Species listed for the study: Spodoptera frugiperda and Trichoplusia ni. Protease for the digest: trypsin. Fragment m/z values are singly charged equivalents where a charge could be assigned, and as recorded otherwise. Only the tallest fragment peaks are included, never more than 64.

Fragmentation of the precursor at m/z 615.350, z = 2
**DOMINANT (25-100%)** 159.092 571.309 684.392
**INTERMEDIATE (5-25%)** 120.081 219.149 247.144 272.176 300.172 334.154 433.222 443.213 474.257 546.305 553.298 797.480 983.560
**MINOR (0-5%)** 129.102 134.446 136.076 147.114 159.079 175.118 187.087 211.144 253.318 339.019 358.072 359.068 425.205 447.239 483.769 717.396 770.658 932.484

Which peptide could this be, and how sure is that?
VFWLIPPTEK
ID confidence: 0.99

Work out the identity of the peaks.
F immonium at 120.081, y1-H2O+ at 129.102, y1+ at 147.114, W immonium at 159.092, internal-IP at 211.144, a2+ at 219.149, b2+ at 247.144, internal-WL-CO at 272.176, internal-WL at 300.172, internal-FW at 334.154, internal-PPTE at 425.205, b3+ at 433.222, internal-FWL at 447.239, y4+ at 474.257, y8-NH3++ at 483.769, b4+ at 546.305, y5-H2O+ at 553.298, y5+ at 571.309, y6+ at 684.392, y7+ at 797.480, y8+ at 983.560